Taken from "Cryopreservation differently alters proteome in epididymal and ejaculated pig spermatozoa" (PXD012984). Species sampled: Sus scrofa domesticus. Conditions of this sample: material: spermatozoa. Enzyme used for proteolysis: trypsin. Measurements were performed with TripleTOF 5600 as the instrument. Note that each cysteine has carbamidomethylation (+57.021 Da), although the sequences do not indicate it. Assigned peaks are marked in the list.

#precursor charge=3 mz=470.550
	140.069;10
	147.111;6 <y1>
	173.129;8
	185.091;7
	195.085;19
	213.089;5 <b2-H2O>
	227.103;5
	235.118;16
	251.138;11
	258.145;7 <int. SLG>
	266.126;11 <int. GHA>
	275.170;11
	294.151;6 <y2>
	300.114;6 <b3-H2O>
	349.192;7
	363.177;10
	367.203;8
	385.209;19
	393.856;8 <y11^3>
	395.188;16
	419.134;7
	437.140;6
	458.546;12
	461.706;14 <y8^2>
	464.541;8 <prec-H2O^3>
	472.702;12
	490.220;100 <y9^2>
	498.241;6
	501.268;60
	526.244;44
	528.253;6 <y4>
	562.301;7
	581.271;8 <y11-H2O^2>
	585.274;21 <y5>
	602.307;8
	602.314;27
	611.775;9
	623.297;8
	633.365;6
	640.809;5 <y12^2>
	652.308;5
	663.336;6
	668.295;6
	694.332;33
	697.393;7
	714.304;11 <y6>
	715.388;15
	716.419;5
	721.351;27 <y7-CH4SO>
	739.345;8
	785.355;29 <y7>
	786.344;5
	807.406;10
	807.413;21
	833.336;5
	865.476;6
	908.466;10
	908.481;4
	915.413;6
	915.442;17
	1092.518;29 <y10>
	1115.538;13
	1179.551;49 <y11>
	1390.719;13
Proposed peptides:
1. ETSLGHAEGSFM[+15.9949]K	0.99
Formula: C59H92N16O22S; Monoisotopic mass: 1408.6293 Da; Explained intensity: 39%; Cleavages seen: 11 of 12; Measured neutral mass: 1408.628 Da